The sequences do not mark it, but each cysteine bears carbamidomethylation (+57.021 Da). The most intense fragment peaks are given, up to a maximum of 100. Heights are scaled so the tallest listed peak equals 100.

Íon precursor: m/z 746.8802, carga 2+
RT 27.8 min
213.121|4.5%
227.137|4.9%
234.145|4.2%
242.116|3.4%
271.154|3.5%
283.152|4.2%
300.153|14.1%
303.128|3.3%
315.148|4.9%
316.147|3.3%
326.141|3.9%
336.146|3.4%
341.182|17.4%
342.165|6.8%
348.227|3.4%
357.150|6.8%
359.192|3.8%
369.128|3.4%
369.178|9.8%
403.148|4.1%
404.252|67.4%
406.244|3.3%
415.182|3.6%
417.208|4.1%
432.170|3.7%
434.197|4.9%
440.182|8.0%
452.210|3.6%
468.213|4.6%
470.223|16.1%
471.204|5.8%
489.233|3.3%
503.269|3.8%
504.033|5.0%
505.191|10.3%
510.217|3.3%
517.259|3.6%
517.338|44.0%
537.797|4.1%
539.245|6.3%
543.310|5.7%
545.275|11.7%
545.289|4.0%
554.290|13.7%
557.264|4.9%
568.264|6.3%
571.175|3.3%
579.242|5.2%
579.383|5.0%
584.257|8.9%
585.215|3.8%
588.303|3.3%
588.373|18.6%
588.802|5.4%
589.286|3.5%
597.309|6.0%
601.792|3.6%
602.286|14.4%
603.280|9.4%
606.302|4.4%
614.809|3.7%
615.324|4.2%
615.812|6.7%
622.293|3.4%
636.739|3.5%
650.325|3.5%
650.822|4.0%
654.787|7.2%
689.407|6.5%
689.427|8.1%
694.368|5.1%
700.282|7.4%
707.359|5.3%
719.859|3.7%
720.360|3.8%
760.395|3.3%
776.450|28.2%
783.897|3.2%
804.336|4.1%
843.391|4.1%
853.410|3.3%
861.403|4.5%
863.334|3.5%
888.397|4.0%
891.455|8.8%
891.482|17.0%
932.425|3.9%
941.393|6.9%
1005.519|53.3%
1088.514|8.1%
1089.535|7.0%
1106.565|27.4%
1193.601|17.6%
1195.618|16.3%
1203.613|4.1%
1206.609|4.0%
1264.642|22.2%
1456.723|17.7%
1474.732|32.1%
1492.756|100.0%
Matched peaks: {"234.145": "y2", "404.252": "y4", "517.338": "y5", "588.373": "y6", "689.427": "y7", "776.450": "y8", "891.482": "y9", "1005.519": "y10", "503.269": "y10(2+)", "1106.565": "y11", "1193.601": "y12", "597.309": "y12(2+)", "1264.642": "y13", "300.153": "b3", "602.286": "b6", "804.336": "b8", "1089.535": "y11-NH3", "545.275": "y11-NH3(2+)", "588.303": "y12-H2O(2+)", "588.802": "y12-NH3(2+)", "369.178": "b4-H2O", "470.223": "b5-H2O", "584.257": "b6-H2O", "700.282": "b7-NH3", "1492.756": "precursor", "303.128": "STN internal"}
Hits:
1) LDASTNN(deam)STAIGLSK	99%
Modified residues: deamidation on N7 | Monoisotopic mass: 1491.7417 Da | Precursor mass error: +2.8 ppm | Explained intensity: 55% | From protein: Phosphonates-binding protein (CCNA_00367, A0A0H3C4D8) | Location: 198-212 | Species: Caulobacter vibrioides

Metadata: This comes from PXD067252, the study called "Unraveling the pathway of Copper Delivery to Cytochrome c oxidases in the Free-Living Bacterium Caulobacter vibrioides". Sample species: Caulobacter vibrioides NA1000. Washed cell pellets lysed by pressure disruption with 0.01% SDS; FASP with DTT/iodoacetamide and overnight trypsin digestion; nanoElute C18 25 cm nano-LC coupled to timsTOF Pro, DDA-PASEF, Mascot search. Experimental condition: strain: NA1000; material: whole cells. Protease used: trypsin. Analysis was carried out on timsTOF Pro.